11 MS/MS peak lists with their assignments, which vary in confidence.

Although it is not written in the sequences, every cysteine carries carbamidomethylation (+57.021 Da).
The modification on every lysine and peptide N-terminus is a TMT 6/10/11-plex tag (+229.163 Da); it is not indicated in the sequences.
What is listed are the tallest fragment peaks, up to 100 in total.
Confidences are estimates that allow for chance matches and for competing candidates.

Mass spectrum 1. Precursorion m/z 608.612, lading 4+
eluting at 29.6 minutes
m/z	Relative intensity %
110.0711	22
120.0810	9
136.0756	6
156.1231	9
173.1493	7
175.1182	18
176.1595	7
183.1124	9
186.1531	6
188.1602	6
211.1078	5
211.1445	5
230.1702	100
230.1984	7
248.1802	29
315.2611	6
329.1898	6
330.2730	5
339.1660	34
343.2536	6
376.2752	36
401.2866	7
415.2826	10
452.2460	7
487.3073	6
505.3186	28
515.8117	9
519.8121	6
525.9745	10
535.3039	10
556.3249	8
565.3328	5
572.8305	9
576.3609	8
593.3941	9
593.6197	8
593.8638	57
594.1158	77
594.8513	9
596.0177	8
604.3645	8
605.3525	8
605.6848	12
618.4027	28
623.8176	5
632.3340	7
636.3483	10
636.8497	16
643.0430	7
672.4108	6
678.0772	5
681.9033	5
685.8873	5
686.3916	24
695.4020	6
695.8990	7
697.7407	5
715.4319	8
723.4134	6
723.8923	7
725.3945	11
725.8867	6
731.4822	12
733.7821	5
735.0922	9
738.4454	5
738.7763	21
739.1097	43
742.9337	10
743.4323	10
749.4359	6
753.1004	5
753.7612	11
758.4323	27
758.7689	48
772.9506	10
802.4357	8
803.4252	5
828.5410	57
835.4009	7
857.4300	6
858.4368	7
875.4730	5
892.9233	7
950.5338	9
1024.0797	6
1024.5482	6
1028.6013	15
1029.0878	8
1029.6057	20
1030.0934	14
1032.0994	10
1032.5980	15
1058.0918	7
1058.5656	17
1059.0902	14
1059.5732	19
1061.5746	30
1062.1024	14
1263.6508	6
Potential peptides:
* LKECCD[Dehydrated]KPLLEK (80%)
* LKE[Dehydrated]CCDKPLLEK (10%)
These differ only in where the modification sits.
What each peak is for the leading candidate: 376.2752 y1, 505.3186 y2, 618.4027 y3, 731.4822 y4, 828.5410 y5, 593.3941 y6 2+, 343.2536 b1, 415.2826 b3 2+, 623.8176 b6 2+, 802.4357 b7 2+, 535.3039 b7 3+, 605.3525 b9 3+, 643.0430 b10 3+, 487.3073 y2-H2O, 315.2611 a1, 604.3645 prec-NH3 4+, 230.1702 whole tag, 605.6848 b9 3+ isotope

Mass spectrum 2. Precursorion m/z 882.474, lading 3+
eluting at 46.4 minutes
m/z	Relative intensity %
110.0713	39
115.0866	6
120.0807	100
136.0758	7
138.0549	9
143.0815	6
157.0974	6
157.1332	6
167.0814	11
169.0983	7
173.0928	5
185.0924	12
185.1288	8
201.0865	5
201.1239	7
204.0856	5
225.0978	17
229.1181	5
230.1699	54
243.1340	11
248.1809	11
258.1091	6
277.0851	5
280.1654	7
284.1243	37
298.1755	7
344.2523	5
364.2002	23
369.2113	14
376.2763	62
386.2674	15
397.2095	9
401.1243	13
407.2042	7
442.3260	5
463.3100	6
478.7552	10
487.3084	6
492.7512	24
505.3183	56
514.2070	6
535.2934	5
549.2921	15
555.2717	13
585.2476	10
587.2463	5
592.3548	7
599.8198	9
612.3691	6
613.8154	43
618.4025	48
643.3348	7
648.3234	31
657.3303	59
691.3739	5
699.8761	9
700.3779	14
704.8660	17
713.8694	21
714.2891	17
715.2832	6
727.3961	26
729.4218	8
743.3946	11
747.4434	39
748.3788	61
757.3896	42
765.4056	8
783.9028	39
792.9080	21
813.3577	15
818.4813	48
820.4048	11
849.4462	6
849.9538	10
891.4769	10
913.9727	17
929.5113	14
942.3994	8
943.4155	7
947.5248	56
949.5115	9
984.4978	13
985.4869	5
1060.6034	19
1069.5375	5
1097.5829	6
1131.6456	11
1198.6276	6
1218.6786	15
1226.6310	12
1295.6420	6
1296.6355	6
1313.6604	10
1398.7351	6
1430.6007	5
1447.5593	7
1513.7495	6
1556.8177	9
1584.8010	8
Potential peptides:
* RPEDQELESLSAIEAELEK at M+1 (99%)
Chemical formula: C108[13C]8H192N26[15N]2O41
Bond coverage: 16 of 18
What each peak is: 376.2763 y1, 505.3183 y2, 618.4025 y3, 747.4434 y4, 818.4813 y5, 947.5248 y6, 1060.6034 y7, 1131.6456 y8, 1218.6786 y9, 386.2674 b1, 612.3691 b3, 727.3961 b4, 364.2002 b4 2+, 984.4978 b6, 492.7512 b6 2+, 1097.5829 b7, 549.2921 b7 2+, 1226.6310 b8, 613.8154 b8 2+, 1313.6604 b9, 657.3303 b9 2+, 713.8694 b10 2+, 1513.7495 b11, 757.3896 b11 2+, 1584.8010 b12, 792.9080 b12 2+, 849.4462 b13 2+, 913.9727 b14 2+, 487.3084 y2-H2O, 929.5113 y6-H2O, 765.4056 y12-H2O 2+, 298.1755 b3-NH3 2+, 1295.6420 b9-H2O, 1296.6355 b9-NH3, 648.3234 b9-H2O 2+, 704.8660 b10-H2O 2+, 748.3788 b11-H2O 2+, 783.9028 b12-H2O 2+, 1198.6276 a8, 1556.8177 a12, 157.1332 internal AI-CO, 173.0928 internal EA-CO, 185.1288 internal AI, 201.0865 internal EA, 201.1239 internal SL, 243.1340 internal EL, 258.1091 internal QE, 230.1699 whole tag, 849.9538 b13 2+ isotope

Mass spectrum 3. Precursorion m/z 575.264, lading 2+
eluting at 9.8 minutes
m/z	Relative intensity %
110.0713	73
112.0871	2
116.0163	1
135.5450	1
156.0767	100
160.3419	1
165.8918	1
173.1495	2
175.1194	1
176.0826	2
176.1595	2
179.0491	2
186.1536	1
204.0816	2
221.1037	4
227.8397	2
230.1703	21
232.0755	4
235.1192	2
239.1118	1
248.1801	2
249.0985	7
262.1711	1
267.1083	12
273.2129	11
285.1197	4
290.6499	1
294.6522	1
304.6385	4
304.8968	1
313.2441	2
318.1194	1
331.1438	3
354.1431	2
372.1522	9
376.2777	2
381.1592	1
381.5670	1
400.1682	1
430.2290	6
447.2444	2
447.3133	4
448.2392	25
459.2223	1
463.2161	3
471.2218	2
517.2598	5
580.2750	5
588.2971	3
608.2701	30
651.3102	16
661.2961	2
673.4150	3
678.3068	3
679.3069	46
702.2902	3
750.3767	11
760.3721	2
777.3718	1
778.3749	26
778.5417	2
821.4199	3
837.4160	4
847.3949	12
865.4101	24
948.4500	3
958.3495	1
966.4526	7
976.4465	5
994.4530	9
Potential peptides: no peptide assigned

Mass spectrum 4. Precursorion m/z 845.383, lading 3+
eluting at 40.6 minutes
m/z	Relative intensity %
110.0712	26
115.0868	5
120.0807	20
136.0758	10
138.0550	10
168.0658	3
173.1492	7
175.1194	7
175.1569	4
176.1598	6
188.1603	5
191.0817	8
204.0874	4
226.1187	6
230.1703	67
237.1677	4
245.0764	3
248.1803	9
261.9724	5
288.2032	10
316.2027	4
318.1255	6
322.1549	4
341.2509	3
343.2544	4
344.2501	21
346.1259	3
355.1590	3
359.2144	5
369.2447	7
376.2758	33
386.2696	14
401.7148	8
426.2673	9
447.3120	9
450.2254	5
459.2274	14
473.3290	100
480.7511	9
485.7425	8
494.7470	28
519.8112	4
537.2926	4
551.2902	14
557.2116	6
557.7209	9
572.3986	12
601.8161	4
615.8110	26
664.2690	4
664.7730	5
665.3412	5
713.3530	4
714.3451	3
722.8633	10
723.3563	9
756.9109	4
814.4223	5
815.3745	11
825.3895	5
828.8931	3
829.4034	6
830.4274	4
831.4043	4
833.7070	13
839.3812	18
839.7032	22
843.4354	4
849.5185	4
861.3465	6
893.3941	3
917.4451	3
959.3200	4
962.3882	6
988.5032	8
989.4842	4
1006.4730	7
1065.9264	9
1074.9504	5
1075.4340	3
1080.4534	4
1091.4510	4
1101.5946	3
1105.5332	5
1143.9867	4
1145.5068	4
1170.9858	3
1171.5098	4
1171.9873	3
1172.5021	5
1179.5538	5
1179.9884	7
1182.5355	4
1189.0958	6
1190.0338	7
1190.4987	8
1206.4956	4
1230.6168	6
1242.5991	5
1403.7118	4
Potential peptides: unidentified

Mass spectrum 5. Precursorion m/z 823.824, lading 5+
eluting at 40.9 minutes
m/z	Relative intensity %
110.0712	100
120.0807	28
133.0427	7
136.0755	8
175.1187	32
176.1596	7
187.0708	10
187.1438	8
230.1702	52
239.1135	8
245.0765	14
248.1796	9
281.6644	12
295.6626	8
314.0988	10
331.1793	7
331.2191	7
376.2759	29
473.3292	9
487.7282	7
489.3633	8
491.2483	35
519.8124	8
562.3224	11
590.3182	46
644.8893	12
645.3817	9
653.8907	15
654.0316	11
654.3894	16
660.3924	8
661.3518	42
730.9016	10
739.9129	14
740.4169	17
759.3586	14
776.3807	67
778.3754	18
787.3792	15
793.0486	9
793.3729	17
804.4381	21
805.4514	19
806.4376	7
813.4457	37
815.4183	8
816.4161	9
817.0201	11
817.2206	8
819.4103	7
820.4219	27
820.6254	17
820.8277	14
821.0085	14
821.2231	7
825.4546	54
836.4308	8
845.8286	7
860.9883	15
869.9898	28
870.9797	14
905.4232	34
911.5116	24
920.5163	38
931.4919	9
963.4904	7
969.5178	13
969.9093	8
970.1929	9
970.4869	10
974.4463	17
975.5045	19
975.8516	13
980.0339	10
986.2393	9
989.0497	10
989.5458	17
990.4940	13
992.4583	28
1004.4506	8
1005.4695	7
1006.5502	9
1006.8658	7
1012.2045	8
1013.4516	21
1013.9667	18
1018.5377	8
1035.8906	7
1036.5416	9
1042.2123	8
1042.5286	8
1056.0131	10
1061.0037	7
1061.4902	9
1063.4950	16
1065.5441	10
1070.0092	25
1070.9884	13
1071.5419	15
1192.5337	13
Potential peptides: unidentified

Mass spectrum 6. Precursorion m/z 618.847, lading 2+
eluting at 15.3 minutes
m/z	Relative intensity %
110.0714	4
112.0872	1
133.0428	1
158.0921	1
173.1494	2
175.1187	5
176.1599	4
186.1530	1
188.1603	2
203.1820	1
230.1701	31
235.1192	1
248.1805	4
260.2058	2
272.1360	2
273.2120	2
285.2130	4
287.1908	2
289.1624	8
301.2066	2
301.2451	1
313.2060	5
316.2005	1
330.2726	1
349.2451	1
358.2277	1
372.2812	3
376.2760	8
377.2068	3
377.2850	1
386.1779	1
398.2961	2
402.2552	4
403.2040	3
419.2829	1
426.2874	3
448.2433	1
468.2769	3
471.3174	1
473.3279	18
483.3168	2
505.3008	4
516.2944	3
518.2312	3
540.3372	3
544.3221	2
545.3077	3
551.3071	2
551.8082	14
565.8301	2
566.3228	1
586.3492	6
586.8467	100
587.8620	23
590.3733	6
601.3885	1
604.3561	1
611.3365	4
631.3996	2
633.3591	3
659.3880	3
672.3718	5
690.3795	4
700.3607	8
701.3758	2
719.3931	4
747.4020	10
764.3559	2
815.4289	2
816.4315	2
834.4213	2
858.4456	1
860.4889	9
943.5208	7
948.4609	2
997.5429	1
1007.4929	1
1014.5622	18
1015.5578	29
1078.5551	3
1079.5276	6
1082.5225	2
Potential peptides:
* M[Oxidation]LGGCPK (90%)
Chemical formula: C47[13C]8H95N11[15N]2O14S2
Bond coverage: 6 of 6
What each peak is: 376.2760 y1, 473.3279 y2, 633.3591 y3, 690.3795 y4, 747.4020 y5, 860.4889 y6, 377.2068 b1, 764.3559 b5, 672.3718 y4-H2O, 540.3372 b4-CH4SO, 700.3607 b5-CH4SO, 586.8467 prec-CH4SO 2+, 133.0428 imm. C(cam), 230.1701 whole tag

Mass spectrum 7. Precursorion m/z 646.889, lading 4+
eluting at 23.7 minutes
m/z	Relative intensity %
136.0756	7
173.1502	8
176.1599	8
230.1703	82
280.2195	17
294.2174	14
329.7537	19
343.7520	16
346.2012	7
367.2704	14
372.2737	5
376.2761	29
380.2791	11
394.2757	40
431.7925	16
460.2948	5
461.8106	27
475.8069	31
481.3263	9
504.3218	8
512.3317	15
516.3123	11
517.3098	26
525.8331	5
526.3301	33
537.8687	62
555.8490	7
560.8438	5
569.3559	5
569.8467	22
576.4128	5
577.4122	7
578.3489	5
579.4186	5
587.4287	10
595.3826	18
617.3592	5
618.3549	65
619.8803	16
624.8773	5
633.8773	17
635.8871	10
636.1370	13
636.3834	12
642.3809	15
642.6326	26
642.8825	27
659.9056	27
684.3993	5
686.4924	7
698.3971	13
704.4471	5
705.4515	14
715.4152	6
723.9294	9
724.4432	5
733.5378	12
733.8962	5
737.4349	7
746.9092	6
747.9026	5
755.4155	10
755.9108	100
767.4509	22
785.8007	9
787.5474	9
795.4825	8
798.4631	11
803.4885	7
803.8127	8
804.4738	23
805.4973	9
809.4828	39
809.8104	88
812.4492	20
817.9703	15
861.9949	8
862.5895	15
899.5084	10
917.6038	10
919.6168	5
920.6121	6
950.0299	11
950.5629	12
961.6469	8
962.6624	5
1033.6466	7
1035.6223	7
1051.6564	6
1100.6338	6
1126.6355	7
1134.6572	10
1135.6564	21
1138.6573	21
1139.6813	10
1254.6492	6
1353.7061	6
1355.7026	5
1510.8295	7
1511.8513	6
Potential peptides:
* DMQVIVSNVPPTLVEKK (60%)
What each peak is: 376.2761 y1, 733.5378 y2, 367.2704 y2 2+, 431.7925 y3 2+, 961.6469 y4, 481.3263 y4 2+, 537.8687 y5 2+, 560.8438 y16 4+, 1510.8295 b12, 642.6326 prec-NH3 4+, 230.1703 whole tag, 642.8825 prec-NH3 4+ isotope

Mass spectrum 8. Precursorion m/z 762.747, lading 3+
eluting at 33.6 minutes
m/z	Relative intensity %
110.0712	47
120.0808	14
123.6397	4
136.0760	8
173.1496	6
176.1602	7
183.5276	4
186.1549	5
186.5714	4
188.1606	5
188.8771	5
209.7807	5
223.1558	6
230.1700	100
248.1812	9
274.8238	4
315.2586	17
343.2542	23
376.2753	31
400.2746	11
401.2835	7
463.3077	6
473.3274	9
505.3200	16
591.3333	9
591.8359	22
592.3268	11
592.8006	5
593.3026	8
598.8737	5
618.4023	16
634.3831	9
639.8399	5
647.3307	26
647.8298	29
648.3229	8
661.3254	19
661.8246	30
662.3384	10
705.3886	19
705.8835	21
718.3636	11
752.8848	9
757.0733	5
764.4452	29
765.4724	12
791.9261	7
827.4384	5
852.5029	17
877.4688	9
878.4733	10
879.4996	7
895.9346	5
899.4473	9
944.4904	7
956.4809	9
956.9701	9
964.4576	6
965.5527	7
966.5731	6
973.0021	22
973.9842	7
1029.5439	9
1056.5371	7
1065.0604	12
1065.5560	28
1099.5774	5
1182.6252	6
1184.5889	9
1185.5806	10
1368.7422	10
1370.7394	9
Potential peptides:
* LGPHAGDVEGHLSFLEK, carrying a sodium ion in place of a proton (+21.982 Da) at an undetermined site (90%)
What each peak is: 376.2753 y1, 505.3200 y2, 618.4023 y3, 765.4724 y4, 852.5029 y5, 705.3886 y10 2+, 343.2542 b1, 400.2746 b2, 634.3831 b4, 877.4688 b7, 1184.5889 b10, 592.8006 b10 2+, 661.3254 b11 2+, 647.3307 y9-NH3 2+, 315.2586 a1, 757.0733 prec-NH3 3+, 110.0712 imm. H, 120.0808 imm. F, 230.1700 whole tag, 647.8298 y9-NH3 2+ isotope

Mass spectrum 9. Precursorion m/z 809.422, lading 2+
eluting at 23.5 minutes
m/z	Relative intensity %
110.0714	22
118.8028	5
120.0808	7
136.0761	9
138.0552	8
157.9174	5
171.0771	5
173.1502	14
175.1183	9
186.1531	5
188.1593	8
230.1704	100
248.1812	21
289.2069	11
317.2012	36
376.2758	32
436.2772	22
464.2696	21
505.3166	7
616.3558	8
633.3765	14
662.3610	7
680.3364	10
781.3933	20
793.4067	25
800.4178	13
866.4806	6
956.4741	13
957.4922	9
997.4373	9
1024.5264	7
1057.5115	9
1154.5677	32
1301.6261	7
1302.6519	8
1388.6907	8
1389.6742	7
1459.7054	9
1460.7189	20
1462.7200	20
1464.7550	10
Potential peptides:
* SFPTYCQQ[Deamidated]K (99%)
Chemical formula: C67[13C]8H114N14[15N]2O21S
Bond coverage: 8 of 8
What each peak is: 376.2758 y1, 505.3166 y2, 633.3765 y3, 793.4067 y4, 956.4741 y5, 1057.5115 y6, 1154.5677 y7, 1301.6261 y8, 317.2012 b1, 464.2696 b2, 662.3610 b4, 616.3558 y3-NH3, 289.2069 a1, 436.2772 a2, 800.4178 prec-H2O 2+, 120.0808 imm. F, 136.0761 imm. Y, 230.1704 whole tag

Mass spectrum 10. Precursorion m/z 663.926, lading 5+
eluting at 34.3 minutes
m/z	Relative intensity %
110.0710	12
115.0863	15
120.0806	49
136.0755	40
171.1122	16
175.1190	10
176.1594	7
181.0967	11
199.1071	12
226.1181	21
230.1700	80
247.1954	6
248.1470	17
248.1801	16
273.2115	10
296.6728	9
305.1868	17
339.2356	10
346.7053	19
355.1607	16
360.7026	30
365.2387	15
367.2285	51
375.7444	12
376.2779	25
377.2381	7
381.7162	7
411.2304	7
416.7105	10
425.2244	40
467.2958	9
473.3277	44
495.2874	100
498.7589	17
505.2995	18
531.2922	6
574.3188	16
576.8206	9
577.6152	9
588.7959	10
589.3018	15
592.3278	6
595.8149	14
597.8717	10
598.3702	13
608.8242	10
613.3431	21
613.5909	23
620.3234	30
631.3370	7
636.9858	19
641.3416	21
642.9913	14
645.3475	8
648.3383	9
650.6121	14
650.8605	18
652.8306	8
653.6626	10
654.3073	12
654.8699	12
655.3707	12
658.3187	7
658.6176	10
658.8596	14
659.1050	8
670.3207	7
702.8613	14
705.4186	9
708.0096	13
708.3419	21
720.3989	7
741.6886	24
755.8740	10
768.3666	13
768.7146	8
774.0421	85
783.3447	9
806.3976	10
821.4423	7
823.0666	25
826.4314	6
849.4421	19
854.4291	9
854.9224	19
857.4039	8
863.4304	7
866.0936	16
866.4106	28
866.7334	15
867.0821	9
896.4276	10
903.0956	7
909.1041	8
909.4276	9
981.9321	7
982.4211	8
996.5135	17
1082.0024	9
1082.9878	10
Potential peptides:
* HQPQEFPTYVEPTNDEICEAFRK with a sodium ion in place of a proton (+21.982 Da) (unlocalised) (90%)
What each peak is: 376.2779 y1, 375.7444 y4 2+, 576.8206 y7 2+, 641.3416 y8 2+, 755.8740 y10 2+, 806.3976 y11 2+, 854.9224 y12 2+, 653.6626 y14 3+, 708.0096 y15 3+, 741.6886 y16 3+, 774.0421 y17 3+, 823.0666 y18 3+, 866.0936 y19 3+, 367.2285 b1, 495.2874 b2, 248.1470 b2 2+, 296.6728 b3 2+, 720.3989 b4, 360.7026 b4 2+, 849.4421 b5, 425.2244 b5 2+, 996.5135 b6, 498.7589 b6 2+, 574.3188 b3-H2O, 416.7105 b5-NH3 2+, 588.7959 b8-H2O 2+, 589.3018 b8-NH3 2+, 339.2356 a1, 467.2958 a2, 821.4423 a5, 171.1122 internal PT-CO, 181.0967 internal PT-H2O, 199.1071 internal PT, 226.1181 internal QP, 355.1607 internal PQE, 110.0710 imm. H, 120.0806 imm. F, 136.0755 imm. Y, 230.1700 whole tag, 708.3419 y15 3+ isotope

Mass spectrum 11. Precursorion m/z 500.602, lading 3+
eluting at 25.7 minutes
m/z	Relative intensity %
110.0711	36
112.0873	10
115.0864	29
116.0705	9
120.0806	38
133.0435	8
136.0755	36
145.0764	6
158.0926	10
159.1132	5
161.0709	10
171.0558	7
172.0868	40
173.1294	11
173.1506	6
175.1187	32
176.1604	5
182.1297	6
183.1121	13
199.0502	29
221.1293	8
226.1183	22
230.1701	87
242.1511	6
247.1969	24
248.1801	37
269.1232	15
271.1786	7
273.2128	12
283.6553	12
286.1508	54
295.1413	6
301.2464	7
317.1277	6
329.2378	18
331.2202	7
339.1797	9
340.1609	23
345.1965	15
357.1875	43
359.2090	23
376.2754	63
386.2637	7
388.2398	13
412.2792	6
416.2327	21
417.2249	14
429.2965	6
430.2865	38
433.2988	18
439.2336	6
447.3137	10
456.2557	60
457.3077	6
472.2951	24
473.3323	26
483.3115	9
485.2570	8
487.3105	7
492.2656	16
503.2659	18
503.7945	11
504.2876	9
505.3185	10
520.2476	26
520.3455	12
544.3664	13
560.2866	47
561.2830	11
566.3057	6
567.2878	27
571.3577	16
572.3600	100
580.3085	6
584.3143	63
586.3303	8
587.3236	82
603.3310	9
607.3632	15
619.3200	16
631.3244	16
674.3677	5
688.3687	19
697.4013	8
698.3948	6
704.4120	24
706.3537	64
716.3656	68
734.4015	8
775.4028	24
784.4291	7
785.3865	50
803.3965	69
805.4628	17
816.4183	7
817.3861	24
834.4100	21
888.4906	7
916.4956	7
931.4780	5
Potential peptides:
* ELDESLQVAE[Dehydrated]R (90%)
Chemical formula: C61[13C]4H107N16[15N]O23
Bond coverage: 10 of 10
What each peak is: 175.1187 y1, 286.1508 y2, 357.1875 y3, 456.2557 y4, 584.3143 y5, 697.4013 y6, 784.4291 y7, 359.2090 b1, 472.2951 b2, 587.3236 b3, 716.3656 b4, 803.3965 b5, 158.0926 y1-NH3, 269.1232 y2-NH3, 339.1797 y3-H2O, 340.1609 y3-NH3, 439.2336 y4-NH3, 566.3057 y5-H2O, 567.2878 y5-NH3, 283.6553 y5-H2O 2+, 785.3865 b5-H2O, 331.2202 a1, 688.3687 a4, 775.4028 a5, 112.0873 imm. R-NH3, 230.1701 whole tag

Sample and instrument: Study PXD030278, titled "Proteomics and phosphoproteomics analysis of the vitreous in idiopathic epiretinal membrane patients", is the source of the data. Sampled organism(s): Homo sapiens. Experimental condition: material: vitreous humor. Proteins were subjected to digestion with trypsin. Instrument: Orbitrap Exploris 480; fragmentation: HCD.